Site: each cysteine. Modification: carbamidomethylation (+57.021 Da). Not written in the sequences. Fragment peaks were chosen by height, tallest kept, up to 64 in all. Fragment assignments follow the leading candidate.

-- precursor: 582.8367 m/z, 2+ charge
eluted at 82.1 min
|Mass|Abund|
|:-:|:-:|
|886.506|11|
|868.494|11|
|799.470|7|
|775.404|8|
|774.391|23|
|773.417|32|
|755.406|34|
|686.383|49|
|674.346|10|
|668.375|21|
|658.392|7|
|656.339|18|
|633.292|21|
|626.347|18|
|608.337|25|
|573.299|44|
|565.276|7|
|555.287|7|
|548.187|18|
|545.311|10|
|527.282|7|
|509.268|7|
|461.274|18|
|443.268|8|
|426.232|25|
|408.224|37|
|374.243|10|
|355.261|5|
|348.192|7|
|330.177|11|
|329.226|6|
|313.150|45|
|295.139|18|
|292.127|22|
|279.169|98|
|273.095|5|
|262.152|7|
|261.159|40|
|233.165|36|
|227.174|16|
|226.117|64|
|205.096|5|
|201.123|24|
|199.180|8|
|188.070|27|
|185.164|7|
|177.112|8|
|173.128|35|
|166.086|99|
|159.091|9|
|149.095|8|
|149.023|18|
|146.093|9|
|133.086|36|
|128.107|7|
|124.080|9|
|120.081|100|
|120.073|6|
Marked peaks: 166.086 [y1 +F] | 279.169 [y2 +L] | 201.123 [b2 +VT] | 426.232 [b4 +PQ] | 626.347 [b6 +SL] | 773.417 [b7 +F] | 886.506 [b8 +I] | 261.159 [y2-H2O] | 374.243 [y3-H2O] | 408.224 [b4-H2O] | 608.337 [b6-H2O] | 755.406 [b7-H2O] | 868.494 [b8-H2O] | 173.128 [a2] | 199.180 [internal-IL-CO] | 226.117 [internal-PQ] | 227.174 [internal-IL] | 295.139 [internal-PQS-H2O] | 313.150 [internal-PQS] | 330.177 [internal-SLF-H2O] | 348.192 [internal-SLF] | 461.274 [internal-SLFI] | 573.299 [internal-PQSLF] | 686.383 [internal-PQSLFI] | 120.081 [Imm-F]
Peptide call: VTPQSLFILF, probability 99%
Chemical formula: C58H89N11O14 | Calculated mass: 1163.6590 Da | Matched intensity: 68% | Protein match: Polypyrimidine tract-binding protein 1 (Ptbp1, P17225) | Protein positions: 373-382 | Protein's organism: Mus musculus | Specificity: one end was not made by the enzyme

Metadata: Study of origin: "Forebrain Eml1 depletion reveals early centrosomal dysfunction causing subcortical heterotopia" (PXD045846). The analysed material came from Mus musculus. Proteolysis was carried out with trypsin. Spectra from Q Exactive, fragmentation method HCD.